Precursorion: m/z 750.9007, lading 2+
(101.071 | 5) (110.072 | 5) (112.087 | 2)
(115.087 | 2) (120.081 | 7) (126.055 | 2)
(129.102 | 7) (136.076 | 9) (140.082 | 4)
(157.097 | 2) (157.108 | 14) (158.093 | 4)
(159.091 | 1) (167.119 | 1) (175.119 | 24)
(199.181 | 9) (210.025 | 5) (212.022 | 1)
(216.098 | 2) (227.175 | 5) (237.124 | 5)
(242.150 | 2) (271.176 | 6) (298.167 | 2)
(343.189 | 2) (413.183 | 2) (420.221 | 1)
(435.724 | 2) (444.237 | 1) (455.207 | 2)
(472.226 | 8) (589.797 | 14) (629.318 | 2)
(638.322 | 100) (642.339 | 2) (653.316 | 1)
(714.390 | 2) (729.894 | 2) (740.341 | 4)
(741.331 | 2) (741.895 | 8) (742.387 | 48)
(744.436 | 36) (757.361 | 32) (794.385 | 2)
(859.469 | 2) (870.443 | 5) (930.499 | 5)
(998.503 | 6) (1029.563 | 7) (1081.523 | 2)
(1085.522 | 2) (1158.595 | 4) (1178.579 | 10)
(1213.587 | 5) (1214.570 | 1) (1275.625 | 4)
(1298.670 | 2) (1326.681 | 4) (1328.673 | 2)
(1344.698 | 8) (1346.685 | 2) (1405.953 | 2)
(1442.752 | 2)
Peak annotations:
ion	m/z
y1	175.119
y6	744.436
y7	859.469
y8	930.499
y9	1029.563
y10	1158.595
y11	1344.698
b2	343.189
b3	472.226
b5	642.339
b6	757.361
b7	870.443
b7^2+	435.724
b8	998.503
b9	1085.522
b10	1213.587
b11	1326.681
y1-H2O	157.108
y1-NH3	158.093
y2-NH3	271.176
b3-NH3	455.207
b6-NH3	740.341
a3	444.237
precursor-H2O^2+	741.895
precursor-NH3^2+	742.387
internal-QS	216.098
internal-LQ	242.150
imm Q	101.071
imm R-NH3	112.087
imm W	159.091
Plausible peptides: {"RWEVADLQSQLR": "99%"}
Calculated mass: 1499.7845 Da; Error: +1.6 ppm; Backbone bonds with an ion: 11 of 11; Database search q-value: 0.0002; Organism: Felis catus; Neutral mass: 1499.787 Da; Order not fixed by the main ion series: none

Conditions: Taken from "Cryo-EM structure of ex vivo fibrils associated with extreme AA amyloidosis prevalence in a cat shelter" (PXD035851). The analysed material came from Felis catus. Experimental condition: strain: domestic short hair; material: kidney; health: AA amyloidosis with renal failure; setting: animal shelter. Protease: trypsin. Fragmentation was carried out by HCD, with Q Exactive as the instrument.